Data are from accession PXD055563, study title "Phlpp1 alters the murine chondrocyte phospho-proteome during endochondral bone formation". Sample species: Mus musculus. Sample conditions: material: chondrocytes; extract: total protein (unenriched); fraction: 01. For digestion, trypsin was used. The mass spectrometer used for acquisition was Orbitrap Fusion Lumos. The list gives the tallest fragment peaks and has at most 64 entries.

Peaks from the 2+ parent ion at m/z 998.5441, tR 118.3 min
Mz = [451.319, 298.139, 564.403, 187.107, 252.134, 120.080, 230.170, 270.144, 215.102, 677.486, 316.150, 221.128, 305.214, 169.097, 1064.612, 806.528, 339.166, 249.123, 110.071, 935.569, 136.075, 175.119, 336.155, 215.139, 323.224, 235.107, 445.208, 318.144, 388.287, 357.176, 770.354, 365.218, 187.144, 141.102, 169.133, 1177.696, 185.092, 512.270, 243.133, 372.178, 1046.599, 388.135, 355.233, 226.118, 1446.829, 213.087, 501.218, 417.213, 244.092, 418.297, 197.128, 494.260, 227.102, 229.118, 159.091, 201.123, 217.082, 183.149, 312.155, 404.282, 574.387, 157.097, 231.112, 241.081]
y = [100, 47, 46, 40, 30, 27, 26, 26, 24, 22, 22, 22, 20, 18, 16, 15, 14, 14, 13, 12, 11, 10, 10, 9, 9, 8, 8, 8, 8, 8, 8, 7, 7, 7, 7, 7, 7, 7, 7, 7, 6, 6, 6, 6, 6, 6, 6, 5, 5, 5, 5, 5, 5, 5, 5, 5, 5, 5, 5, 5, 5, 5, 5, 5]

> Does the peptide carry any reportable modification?
Yes, this peptide has a TMTpro tag on K15.

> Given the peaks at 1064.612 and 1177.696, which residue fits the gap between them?
Spacing 113.084 -> leucine or isoleucine (L/I), residue mass 113.084.

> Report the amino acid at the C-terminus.
K (lysine).

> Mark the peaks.
Imm-F 120.080
int PA-CO 141.102
int SP-CO 157.097
int PA 169.097
int SP 185.092
a2 187.107
int TI-CO 187.144
int TI-H2O 197.128
int VT 201.123
b2 215.102
int TI 215.139
int TF-CO 221.128
int TF-H2O 231.112
int FS 235.107
int IE 243.133
int TF 249.123
int PAT-H2O 252.134
int PAT 270.144
b3-H2O 298.139
tag ion 305.214
b3 316.150
int TFS-H2O 318.144
int TFS 336.155
int SPAT 357.176
int IEE 372.178
int EEE 388.135
b4-H2O 445.208
y1 451.319
int IEEE 501.218
int PATIE 512.270
y2 564.403
y3 677.486
y4 806.528
y5 935.569
y6-H2O 1046.599
y6 1064.612
y7 1177.696
y10 1446.829

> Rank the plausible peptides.
DVTFSPATIEEELIK(+304.21)
Confidence: very high

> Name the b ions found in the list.
b2 and b3.